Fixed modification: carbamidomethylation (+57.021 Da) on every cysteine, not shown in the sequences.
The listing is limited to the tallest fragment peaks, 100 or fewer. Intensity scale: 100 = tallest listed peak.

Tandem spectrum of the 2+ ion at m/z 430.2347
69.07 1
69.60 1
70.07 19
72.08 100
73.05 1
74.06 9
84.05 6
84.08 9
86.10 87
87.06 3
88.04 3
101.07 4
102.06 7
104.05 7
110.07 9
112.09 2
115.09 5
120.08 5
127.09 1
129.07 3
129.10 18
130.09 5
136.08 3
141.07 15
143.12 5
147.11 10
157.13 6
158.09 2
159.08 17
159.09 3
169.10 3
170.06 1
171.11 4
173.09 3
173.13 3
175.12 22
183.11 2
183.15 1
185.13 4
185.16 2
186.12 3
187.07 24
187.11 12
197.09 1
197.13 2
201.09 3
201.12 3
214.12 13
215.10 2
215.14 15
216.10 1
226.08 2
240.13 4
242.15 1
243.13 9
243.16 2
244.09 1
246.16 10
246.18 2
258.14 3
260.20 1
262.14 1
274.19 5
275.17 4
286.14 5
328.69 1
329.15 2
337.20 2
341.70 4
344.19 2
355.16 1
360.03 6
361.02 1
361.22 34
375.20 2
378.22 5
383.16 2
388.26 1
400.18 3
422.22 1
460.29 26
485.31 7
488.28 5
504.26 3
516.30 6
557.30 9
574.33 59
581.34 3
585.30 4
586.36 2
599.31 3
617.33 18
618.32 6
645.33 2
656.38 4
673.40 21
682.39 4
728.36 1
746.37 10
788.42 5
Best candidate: ADVNVSVR (0.99)
Modifications: none
Molecular formula: C35H62N12O13
Error: -1.3 ppm
Matched intensity: 48%
Cleavages seen: 7 of 7
Measured neutral mass: 858.455 Da
Peak identities:
ion	m/z
immonium V	72.08
immonium N	87.06
immonium D	88.04
immonium R-NH3	112.09
y1-NH3	158.09
a2	159.08
int. VS-H2O	169.10
y1	175.12
int. VN-CO	186.12
b2	187.07
int. VS	187.11
int. VN	214.12
int. DV	215.10
a3	258.14
y2	274.19
b3	286.14
y6-NH3++	328.69
int. DVN	329.15
y6++	337.20
y3-NH3	344.19
y3	361.22
b4-NH3	383.16
b4	400.18
y4	460.29
y5-NH3	557.30
y5	574.33
y6	673.40
y7	788.42

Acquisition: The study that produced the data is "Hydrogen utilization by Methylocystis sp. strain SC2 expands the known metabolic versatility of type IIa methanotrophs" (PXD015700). The sample comes from Methylocystis hydrogenophila. The study tests whether the type IIa methanotroph Methylocystis sp. strain SC2 can use hydrogen together with methane to raise biomass and protein yield. Cultures were grown at different CH4/O2 ratios with or without added H2, and their proteomes were compared by label-free proteomics. The sample: strain: SC2; material: cells. Cleavage enzyme: trypsin. The data come from Q Exactive.